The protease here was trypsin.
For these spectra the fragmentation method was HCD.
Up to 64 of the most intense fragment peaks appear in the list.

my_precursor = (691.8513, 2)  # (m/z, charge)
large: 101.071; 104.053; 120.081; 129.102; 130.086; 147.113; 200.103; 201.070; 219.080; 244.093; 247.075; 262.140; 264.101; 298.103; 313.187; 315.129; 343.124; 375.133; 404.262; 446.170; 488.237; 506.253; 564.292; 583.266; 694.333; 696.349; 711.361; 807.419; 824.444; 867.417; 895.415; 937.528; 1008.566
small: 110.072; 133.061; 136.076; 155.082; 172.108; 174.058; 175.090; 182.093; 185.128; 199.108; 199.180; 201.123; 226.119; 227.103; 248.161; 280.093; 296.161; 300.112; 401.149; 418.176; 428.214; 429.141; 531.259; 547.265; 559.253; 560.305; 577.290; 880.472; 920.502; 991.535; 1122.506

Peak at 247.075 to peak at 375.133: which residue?
The gap amounts to 128.058; the matching residue is glutamine (Q) at residue mass 128.059.

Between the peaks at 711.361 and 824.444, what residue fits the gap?
The interval measures 113.083 and matches leucine or isoleucine (L/I), residue mass 113.084.

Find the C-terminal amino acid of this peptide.
It is lysine (K).

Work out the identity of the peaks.
y1 = 147.113, y2 = 248.161, y3 = 404.262, y4 = 564.292, y5 = 711.361, y6 = 824.444, y7 = 937.528, y8 = 1008.566, b2 = 247.075, b3 = 375.133, b4 = 446.170, b5 = 559.253, y1-H2O = 129.102, y1-NH3 = 130.086, y4-NH3 = 547.265, y5-NH3 = 694.333, y6-NH3 = 807.419, y7-NH3 = 920.502, y8-NH3 = 991.535, y9-NH3++ = 560.305, b4-NH3 = 429.141, a2 = 219.080, a4 = 418.176, a5 = 531.259, internal QA-CO = 172.108, internal AI = 185.128, internal QA = 200.103, internal DQ = 244.093, internal QAI = 313.187, internal DQA = 315.129, internal DQAI = 428.214, internal IFC[Carbamidomethyl]R = 577.290, imm. Q = 101.071, imm. M = 104.053, imm. F = 120.081

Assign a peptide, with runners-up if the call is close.
MDQAIIFC[Carbamidomethyl]RTK
Confidence in the match: firm

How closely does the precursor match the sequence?
The calculated m/z equals 691.8496; accordingly, the error equals +2.5 ppm.